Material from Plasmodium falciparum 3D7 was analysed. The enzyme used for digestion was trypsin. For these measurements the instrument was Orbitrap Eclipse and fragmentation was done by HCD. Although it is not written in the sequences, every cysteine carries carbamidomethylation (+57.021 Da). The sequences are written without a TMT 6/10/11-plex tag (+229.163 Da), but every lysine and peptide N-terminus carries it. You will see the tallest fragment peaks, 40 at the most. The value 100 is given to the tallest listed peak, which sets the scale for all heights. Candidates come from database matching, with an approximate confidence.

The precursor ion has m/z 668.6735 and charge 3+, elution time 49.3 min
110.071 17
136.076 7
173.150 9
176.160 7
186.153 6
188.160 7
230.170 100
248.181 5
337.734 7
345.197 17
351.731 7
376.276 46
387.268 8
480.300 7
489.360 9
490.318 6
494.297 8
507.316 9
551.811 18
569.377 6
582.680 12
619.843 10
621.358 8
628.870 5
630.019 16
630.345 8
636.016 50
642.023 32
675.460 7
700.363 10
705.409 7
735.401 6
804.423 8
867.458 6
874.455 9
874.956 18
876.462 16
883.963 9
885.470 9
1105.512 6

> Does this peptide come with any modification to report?
Yes, the following: phosphorylation on S7.

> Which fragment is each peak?
y1 376.276, y2 507.316, y3 621.358, y4 735.401, b1 345.197, b2^2 351.731, b5^2 494.297, b6^2 551.811, y5-98 804.423, y8-98 1105.512, b9-98^2 700.363, precursor-98^3 636.016, intact tag 230.170

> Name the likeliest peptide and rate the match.
DKVGEDS(ph)NNMK 99%

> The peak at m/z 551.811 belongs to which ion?
m/z: 551.811 | Ion: b6^2 | Description: the first 6 residues (DKVGED), charge 2+

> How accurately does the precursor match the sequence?
The m/z calculates to 668.6741, so the error is -0.8 ppm.

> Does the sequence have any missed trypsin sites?
1, after K2.

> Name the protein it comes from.
SNF2 helicase, putative (PF3D7_0624600, C6KT82), residues 1766 to 1776.